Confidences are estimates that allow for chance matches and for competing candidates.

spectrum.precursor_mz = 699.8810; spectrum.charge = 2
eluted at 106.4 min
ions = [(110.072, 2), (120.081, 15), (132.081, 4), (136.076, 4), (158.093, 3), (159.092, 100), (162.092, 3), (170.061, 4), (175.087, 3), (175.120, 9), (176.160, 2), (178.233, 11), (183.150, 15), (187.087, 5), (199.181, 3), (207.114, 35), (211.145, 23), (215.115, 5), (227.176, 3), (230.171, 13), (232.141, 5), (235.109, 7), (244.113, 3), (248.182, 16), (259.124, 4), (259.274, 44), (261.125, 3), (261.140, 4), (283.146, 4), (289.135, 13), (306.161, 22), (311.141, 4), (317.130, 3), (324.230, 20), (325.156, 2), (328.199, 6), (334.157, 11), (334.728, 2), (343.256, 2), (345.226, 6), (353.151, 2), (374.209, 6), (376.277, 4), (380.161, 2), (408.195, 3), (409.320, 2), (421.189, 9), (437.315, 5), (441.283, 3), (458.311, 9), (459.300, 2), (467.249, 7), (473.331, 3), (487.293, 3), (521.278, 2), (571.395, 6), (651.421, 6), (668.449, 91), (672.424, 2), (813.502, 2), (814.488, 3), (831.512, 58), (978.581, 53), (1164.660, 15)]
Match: SFWFYPIILGR (99%)
Mods: none; Mass error: -1.5 ppm; Bonds covered: 9 of 10; Precursor neutral mass: 1397.747 Da; Order not fixed by the main ion series: S1-F2
Labelled peaks: y1 +R (175.120), y2 +G (232.141), y3 +L (345.226), y4 +I (458.311), y5 +I (571.395), y6 +P (668.449), y6++ (334.728), y7 +Y (831.512), y8 +F (978.581), y9 +W (1164.660), b2 +SF (235.109), b3 +W (421.189), y1-NH3 (158.093), y2-NH3 (215.115), y3-NH3 (328.199), y4-NH3 (441.283), y6-NH3 (651.421), y7-NH3 (814.488), a2 (207.114), internal PI-CO (183.150), internal II-CO (199.181), internal PI (211.145), internal II (227.176), internal YP (261.125), internal FY-CO (283.146), internal FW-CO (306.161), internal FY (311.141), internal PII (324.230), internal FW (334.157), internal YPI (374.209), internal FYP (408.195), internal PIIL (437.315), internal YPII (487.293), internal FYPI (521.278), imm(F) (120.081), imm(Y) (136.076), imm(W) (159.092)

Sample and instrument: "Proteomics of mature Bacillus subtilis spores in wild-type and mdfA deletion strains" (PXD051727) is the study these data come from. Origin (species): Bacillus subtilis PY79. Digest: trypsin. The instrument was Orbitrap Fusion.